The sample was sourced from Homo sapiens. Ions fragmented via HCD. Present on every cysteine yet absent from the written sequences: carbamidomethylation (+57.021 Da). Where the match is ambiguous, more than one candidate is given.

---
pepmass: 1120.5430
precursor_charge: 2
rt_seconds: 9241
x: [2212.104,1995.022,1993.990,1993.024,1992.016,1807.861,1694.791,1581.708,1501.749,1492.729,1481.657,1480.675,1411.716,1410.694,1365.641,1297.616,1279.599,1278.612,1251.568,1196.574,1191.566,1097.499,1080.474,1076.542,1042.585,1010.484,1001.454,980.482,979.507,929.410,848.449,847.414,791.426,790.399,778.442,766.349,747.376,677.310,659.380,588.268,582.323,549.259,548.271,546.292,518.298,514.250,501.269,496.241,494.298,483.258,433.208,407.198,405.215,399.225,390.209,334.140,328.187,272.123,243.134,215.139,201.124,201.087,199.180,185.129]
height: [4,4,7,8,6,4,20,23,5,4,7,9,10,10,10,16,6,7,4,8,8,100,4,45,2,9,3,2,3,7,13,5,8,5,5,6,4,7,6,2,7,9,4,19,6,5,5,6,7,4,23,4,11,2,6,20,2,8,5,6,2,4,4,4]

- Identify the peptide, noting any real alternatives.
  AFDVIITDSSDPMGPAESLFK
Conf.: very high

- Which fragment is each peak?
  328.187,internal DVI
334.140,b3
405.215,a4
433.208,b4
494.298,y4
518.298,a5
546.292,b5
659.380,b6
791.426,y7
848.449,y8
979.507,y9
1076.542,y10
1191.566,y11
1278.612,y12
1365.641,y13
1480.675,y14
1581.708,y15
1694.791,y16
1807.861,y17

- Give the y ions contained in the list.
  y4, y7, y8, y9, y10, y11, y12, y13, y14, y15, y16 and y17.

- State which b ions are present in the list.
  b3, b4, b5 and b6.

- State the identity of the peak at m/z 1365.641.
  The ion y13 gives the peak at m/z 1365.641; it corresponds to the last 13 residues (SSDPMGPAESLFK), charge 1+.